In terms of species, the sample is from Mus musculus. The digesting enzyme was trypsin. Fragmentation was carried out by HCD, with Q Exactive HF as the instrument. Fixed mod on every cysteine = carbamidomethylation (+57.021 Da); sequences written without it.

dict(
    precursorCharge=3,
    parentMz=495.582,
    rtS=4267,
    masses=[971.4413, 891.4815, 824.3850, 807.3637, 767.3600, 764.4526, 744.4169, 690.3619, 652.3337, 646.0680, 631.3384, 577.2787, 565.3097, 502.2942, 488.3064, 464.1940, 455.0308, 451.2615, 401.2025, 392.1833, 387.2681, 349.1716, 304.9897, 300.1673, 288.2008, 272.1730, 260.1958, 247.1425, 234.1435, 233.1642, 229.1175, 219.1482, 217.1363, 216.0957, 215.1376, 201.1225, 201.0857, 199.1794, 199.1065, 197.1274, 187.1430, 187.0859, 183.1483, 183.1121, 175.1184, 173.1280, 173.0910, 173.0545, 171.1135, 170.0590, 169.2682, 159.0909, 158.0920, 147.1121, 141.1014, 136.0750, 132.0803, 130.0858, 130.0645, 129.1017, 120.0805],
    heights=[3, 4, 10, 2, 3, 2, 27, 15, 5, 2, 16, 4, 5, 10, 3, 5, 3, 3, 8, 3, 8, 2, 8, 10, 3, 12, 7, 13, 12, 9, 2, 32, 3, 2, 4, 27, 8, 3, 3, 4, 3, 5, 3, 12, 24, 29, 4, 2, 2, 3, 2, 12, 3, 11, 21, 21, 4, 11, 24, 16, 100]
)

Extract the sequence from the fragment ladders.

With m/z 495.582 and charge 3+, the precursor has a neutral mass of 1483.724 Da.

y series, read from the C-terminus, beginning at water plus a proton (19.018):
y1 175.1184: +156.1006 = R
y2 288.2008: +113.0824 = L/I
y3 451.2615: +163.0607 = Y
y4 565.3097: +114.0482 = N
y5 652.3337: +87.0240 = S
y6 767.3600: +115.0263 = maybe D
y7 824.3850: +57.0250 = G
y8 971.4413: +147.0563 = F
Intact peptide (MH+) less the final y ion: 513.29 = a stretch that the mass alone does not identify

Start at 1.007 (a proton) and follow the b series from the N-terminus:
b2 201.1225: +200.1152 = possibly L/I + S, or T + V (order not shown)
b4 401.2025: +200.0800 = possibly A + E (order not shown)

Given the precursor mass, the b ion at 401.2025 and the y ion at 971.4413 break bonds that are 113.09 apart: L/I

These steps get as far as [200.1152][200.0800]LFG[115.0263]SNYLR, leaving the gaps open. Each L may be isoleucine.

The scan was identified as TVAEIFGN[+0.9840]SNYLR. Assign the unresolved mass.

200.1152: TV, 200.116 by calculation
200.0800: AE, 200.080 by calculation
115.0263: N[+0.9840], 115.027 by calculation
Total: 1483.731 Da calculated, 1483.724 Da from the precursor.

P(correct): 0.98
Marked peaks:
- y1 +R, 175.12
- y2 +L, 288.20
- y3 +Y, 451.26
- y4 +N, 565.31
- y5 +S, 652.33
- y6 +N[+0.9840], 767.36
- y7 +G, 824.39
- y8 +F, 971.44
- b2 +TV, 201.12
- b4 +AE, 401.20
- y1-NH3, 158.09
- y7-NH3, 807.36
- b2-H2O, 183.11
- a2, 173.13
- internal-VA, 171.11
- internal-GN[+0.9840], 173.05
- internal-AE-CO, 173.09
- internal-AE, 201.09
- Imm-F, 120.08
- Imm-Y, 136.08